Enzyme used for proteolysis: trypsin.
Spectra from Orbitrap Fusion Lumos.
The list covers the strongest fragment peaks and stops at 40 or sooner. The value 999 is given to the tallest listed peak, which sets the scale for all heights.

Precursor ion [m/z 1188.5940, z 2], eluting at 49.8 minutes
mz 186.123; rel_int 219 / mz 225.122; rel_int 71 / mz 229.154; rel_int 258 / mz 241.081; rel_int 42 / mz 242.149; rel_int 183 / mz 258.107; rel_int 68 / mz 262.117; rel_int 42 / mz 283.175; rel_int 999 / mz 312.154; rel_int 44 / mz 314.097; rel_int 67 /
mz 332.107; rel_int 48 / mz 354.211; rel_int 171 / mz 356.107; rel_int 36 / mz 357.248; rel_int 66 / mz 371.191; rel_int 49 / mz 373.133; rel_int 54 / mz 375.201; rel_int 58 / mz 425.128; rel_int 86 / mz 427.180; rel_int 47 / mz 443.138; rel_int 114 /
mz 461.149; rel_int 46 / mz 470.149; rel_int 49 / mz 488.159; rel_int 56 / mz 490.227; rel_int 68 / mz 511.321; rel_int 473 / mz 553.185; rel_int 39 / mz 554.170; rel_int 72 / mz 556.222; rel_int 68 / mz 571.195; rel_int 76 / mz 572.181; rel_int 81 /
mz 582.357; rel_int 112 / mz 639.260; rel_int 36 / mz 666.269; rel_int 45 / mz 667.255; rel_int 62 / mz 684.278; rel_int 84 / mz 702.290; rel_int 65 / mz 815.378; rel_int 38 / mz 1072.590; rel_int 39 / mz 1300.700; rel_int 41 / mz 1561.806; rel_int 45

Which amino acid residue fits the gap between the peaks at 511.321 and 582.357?
The step is 71.036; alanine (A) has residue mass 71.037 and matches it.

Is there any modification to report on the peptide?
None to report.

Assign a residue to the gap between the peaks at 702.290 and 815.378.
The residue mass of leucine or isoleucine (L/I) is 113.084, which matches the gap of 113.088.

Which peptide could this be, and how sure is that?
IQEDDTINFLDLTEFAPGKPL [high]

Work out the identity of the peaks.
225.122 is b2-17, 229.154 is y2, 242.149 is b2, 283.175 is PGK internal, 314.097 is DDT-18 internal, 332.107 is DDT internal, 354.211 is APGK internal, 357.248 is y3, 371.191 is b3, 373.133 is QED internal, 375.201 is INF internal, 461.149 is EDDT internal, 488.159 is QEDD internal, 490.227 is NFLD internal, 511.321 is y5, 582.357 is y6, 684.278 is b6-18, 702.290 is b6, 815.378 is b7, 1072.590 is y10, 1300.700 is y12, 1561.806 is y14

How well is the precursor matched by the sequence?
Error -6.8 ppm vs. calculated m/z 1188.6021.

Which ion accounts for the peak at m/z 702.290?
m/z: 702.290 | Ion: b6 | Description: the first 6 residues (IQEDDT), charge 1+